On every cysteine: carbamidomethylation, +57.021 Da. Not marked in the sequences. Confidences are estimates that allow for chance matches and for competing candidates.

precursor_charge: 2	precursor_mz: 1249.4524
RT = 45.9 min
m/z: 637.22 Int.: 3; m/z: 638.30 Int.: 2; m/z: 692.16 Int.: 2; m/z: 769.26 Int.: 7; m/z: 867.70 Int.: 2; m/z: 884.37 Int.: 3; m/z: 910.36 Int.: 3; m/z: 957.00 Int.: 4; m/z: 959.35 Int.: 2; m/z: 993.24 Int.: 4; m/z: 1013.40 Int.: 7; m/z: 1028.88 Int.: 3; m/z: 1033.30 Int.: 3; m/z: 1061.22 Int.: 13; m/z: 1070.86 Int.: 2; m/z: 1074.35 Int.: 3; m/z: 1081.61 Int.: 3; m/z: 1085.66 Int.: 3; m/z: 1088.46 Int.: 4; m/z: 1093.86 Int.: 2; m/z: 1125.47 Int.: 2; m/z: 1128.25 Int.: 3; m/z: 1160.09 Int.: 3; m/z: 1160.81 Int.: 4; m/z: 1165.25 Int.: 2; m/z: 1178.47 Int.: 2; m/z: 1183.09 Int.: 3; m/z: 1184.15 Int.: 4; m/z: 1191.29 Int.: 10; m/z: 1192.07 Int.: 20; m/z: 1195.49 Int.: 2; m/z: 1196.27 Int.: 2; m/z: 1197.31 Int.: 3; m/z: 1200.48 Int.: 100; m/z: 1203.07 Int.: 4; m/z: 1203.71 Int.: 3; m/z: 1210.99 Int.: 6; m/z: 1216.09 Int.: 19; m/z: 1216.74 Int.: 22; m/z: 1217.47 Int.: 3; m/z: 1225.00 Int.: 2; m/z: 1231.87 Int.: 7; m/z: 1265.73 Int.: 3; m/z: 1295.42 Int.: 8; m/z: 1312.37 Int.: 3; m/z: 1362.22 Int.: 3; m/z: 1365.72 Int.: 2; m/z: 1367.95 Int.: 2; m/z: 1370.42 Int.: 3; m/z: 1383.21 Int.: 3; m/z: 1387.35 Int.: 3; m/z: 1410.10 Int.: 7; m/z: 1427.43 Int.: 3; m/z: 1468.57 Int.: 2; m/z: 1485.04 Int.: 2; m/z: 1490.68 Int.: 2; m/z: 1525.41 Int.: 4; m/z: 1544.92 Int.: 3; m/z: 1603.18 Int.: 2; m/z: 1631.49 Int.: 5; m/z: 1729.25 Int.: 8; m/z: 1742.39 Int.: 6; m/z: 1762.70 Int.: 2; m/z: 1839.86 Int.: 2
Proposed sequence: NNWKDWEDDS(ph)DEDMSNFDR
Confidence in the match: very high, 99%
Mods: phosphorylation on S10; Molecular formula: C100H137N28O44PS; Mass error: +4.0 ppm; Matched intensity: 49%; Source protein: Prostaglandin E synthase 3 (Ptges3, Q9R0Q7); Neutral mass: 2496.890 Da; Stretches of unproven order: N2-E7, M14-R19
Peak annotations: {"y6": 769.26, "y7": 884.37, "y8": 1013.40, "b8": 1088.46, "y9": 1128.25, "y18 2+": 1192.07, "y10-H3PO4": 1197.31, "precursor-H3PO4 2+": 1200.48, "y10": 1295.42, "y11-H3PO4": 1312.37, "b10": 1370.42, "b11-H3PO4": 1387.35, "y12-H3PO4": 1427.43, "y12": 1525.41, "b13-H3PO4": 1631.49, "b13": 1729.25, "b14-H3PO4": 1762.70}

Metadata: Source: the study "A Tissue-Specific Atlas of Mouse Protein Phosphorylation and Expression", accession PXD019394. The biological source of the sample is Mus musculus. The digest was prepared with trypsin. Measured on LTQ Orbitrap (CID). Fragment m/z values are accurate only to about 0.5.